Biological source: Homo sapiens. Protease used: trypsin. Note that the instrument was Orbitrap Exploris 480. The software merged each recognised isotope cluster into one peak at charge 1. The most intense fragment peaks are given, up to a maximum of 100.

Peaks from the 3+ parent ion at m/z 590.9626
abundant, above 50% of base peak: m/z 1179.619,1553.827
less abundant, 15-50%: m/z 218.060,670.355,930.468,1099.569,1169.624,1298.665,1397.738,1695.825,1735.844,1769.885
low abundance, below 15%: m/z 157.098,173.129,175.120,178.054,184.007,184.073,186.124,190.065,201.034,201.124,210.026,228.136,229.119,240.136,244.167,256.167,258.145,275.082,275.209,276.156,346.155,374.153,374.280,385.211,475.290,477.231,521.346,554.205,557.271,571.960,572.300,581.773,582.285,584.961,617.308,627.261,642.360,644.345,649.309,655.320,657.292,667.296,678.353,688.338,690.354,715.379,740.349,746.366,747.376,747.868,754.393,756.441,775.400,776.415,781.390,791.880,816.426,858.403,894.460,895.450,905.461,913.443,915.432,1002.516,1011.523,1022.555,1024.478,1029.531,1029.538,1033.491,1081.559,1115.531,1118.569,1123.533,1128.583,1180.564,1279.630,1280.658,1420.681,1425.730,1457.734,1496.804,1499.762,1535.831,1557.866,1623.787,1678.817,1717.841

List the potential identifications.
GC(+57.02)GVVEFKDEEFVKK
Confidence in the match: near certain, 99%

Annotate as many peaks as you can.
internal GV	157.098
a2	190.065
internal VE-CO	201.124
b2	218.060
internal VE	229.119
internal GVV	256.167
b3	275.082
y2	275.209
a4	346.155
b4	374.153
y3	374.280
internal GVVE	385.211
y4	521.346
y14 3+	571.960
precursor-H2O 3+	584.961
y7	894.460
y8	1022.555
y9	1169.624
y10-H2O	1280.658
y10	1298.665
y11	1397.738
y12	1496.804
y13	1553.827